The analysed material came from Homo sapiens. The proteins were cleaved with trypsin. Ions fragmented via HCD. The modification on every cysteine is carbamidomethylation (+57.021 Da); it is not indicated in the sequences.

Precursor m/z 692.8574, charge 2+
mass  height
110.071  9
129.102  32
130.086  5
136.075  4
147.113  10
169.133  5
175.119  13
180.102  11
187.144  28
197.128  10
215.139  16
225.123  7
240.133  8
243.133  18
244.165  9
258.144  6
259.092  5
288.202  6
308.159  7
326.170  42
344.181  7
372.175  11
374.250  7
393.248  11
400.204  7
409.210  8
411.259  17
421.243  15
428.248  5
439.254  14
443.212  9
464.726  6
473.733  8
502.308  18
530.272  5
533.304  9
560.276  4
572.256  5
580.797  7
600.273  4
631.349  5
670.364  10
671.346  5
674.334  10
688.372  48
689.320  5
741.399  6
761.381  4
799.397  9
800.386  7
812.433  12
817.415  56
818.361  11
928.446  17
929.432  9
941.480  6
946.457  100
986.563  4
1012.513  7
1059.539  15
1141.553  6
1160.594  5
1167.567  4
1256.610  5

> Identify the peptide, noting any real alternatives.
(-17.03)-QITIEEGEQRAK, 99%

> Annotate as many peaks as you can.
| m/z | ion |
|---|---|
| 129.102 | y(1)-18 |
| 130.086 | y(1)-17 |
| 147.113 | y(1) |
| 187.144 | int(IT-28) |
| 197.128 | a(2) |
| 215.139 | int(IT) |
| 225.123 | b(2) |
| 243.133 | int(IE) |
| 259.092 | int(EE) |
| 308.159 | b(3)-18 |
| 326.170 | b(3) |
| 344.181 | int(TIE) |
| 372.175 | int(IEE) |
| 374.250 | y(3) |
| 400.204 | y(7)-18^2+ |
| 409.210 | y(7)^2+ |
| 411.259 | a(4) |
| 421.243 | b(4)-18 |
| 439.254 | b(4) |
| 464.726 | y(8)-18^2+ |
| 473.733 | y(8)^2+ |
| 502.308 | y(4) |
| 530.272 | y(9)^2+ |
| 580.797 | y(10)^2+ |
| 631.349 | y(5) |
| 670.364 | y(6)-18 |
| 671.346 | y(6)-17 |
| 688.372 | y(6) |
| 799.397 | y(7)-18 |
| 800.386 | y(7)-17 |
| 817.415 | y(7) |
| 928.446 | y(8)-18 |
| 929.432 | y(8)-17 |
| 946.457 | y(8) |
| 1059.539 | y(9) |
| 1160.594 | y(10) |
| 1167.567 | b(10) |

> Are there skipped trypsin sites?
1 missed, following R10.